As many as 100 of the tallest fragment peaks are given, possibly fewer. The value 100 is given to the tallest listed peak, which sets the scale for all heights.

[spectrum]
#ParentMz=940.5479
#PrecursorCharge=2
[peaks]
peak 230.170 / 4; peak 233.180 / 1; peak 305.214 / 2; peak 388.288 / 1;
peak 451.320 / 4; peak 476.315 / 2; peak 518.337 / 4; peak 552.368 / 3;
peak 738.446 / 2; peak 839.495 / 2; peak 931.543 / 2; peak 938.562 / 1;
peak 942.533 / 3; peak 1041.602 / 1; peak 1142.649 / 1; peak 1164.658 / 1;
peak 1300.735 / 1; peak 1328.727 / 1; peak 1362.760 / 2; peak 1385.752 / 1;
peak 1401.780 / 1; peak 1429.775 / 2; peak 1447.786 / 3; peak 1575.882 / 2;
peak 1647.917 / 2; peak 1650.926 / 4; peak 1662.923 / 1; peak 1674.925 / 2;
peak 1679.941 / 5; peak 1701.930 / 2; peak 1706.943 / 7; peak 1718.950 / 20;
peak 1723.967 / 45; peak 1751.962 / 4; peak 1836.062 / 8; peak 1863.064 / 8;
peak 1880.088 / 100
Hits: {"[TMTpro]-GRPTPEVTWTK[TMTpro]": 0.90}
Modifications: a TMTpro tag on the N-terminus and a TMTpro tag on K11; Molecular formula: C73[13C]14H140N18[15N]4O23; Theoretical neutral mass: 1879.0813 Da; Mass error: -0.0 ppm; Intensity explained: 53%; Cleavages seen: 7 of 10; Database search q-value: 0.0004; From protein: Titin (TTN, A0A9F5I8Y1); Observed mass: 1879.081 Da; Residues whose order the peaks leave open: G1-R2, P3-T4, P5-E6
Ions assigned:
m/z 305.214: cleaved tag
m/z 451.320: y1
m/z 518.337: b2
m/z 552.368: y2
m/z 738.446: y3
m/z 839.495: y4
m/z 931.543: parent-H2O++
m/z 938.562: y5
m/z 942.533: b6
m/z 1041.602: b7
m/z 1142.649: b8
m/z 1164.658: y7
m/z 1300.735: a9
m/z 1328.727: b9
m/z 1362.760: y9
m/z 1401.780: a10
m/z 1429.775: b10
m/z 1880.088: parent

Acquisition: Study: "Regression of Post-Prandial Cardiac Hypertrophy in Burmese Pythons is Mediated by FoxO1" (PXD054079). The analysed material came from Python bivittatus. Conditions of this sample: material: heart ventricle tissue; mixed: pooled feeding timepoints (TMT multiplex). Protein cleavage by trypsin. The instrument in this experiment was Q Exactive HF-X. Fragments with a clear isotope pattern were recalculated as singly charged ions.